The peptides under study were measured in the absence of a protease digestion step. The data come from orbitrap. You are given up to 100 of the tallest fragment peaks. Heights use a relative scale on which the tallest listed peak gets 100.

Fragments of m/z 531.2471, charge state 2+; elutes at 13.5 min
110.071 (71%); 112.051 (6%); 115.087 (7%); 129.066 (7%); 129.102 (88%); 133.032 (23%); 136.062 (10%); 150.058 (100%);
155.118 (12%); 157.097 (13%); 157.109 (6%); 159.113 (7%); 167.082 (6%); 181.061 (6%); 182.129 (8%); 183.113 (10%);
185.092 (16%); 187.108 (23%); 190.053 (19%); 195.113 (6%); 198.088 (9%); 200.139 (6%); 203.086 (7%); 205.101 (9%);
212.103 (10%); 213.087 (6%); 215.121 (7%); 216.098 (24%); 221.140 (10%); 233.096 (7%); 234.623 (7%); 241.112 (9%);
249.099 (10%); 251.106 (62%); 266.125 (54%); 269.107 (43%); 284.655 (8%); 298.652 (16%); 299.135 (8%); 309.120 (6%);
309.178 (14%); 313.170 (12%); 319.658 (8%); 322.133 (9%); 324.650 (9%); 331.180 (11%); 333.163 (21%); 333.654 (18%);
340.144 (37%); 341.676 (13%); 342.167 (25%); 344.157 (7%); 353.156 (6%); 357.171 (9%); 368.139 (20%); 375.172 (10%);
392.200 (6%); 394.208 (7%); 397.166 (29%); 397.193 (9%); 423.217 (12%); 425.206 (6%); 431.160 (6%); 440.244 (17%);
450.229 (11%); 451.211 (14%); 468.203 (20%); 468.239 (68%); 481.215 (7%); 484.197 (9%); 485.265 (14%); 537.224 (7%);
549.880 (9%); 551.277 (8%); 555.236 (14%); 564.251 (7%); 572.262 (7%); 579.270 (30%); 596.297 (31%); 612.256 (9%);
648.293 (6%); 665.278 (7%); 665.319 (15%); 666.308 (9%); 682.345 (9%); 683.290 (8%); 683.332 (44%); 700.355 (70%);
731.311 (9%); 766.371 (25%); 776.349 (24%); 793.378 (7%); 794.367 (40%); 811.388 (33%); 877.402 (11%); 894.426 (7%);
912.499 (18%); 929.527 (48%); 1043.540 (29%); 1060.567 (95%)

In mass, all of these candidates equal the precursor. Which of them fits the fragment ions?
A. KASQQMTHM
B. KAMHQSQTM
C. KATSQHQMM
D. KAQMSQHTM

The answer is B.

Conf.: firm, 99%
Ion assignments: 110.071 imm H | 150.058 y1 | 182.129 b2-H2O | 183.113 b2-NH3 | 200.139 b2 | 233.096 y2-H2O | 234.623 b4++ | 251.106 y2 | 298.652 b5++ | 313.170 b3-H2O | 331.180 b3 | 333.163 b6-H2O++ | 333.654 b6-NH3++ | 340.144 AMH internal | 342.167 b6++ | 344.157 QSQ internal | 353.156 HQS internal | 397.166 MHQ internal | 397.193 b7-H2O++ | 440.244 a4 | 450.229 b4-H2O | 451.211 b4-NH3 | 468.203 AMHQ internal | 468.239 b4 | 481.215 HQSQ internal | 484.197 MHQS internal | 579.270 b5-NH3 | 596.297 b5 | 665.319 b6-H2O | 666.308 b6-NH3 | 683.332 b6 | 731.311 y6 | 793.378 b7-H2O | 794.367 b7-NH3 | 811.388 b7 | 894.426 b8-H2O